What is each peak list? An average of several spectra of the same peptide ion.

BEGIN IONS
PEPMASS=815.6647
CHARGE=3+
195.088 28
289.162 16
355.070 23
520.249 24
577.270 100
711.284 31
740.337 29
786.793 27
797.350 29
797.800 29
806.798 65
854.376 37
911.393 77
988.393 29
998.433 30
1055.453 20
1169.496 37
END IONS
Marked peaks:
- y6, 520.25
- y7, 577.27
- y8, 740.34
- y9, 797.35
- y10, 854.38
- y11, 911.39
- y12, 998.43
- y13, 1055.45
- y15, 1169.50
- b2, 195.09
- b9, 711.28
- b12, 988.39
ID: GHSGGSGGNYGGGSGSGGGSGGGYGGGSGSR
Conf.: good, 90%
Intensity explained: 75%
Bond coverage: 12 of 30
Residues whose order the peaks leave open: G1-H2, S3-N9, Y10-G12, G13-S16, G26-R31

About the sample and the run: Sample source (organism): Escherichia coli. Ions fragmented via HCD.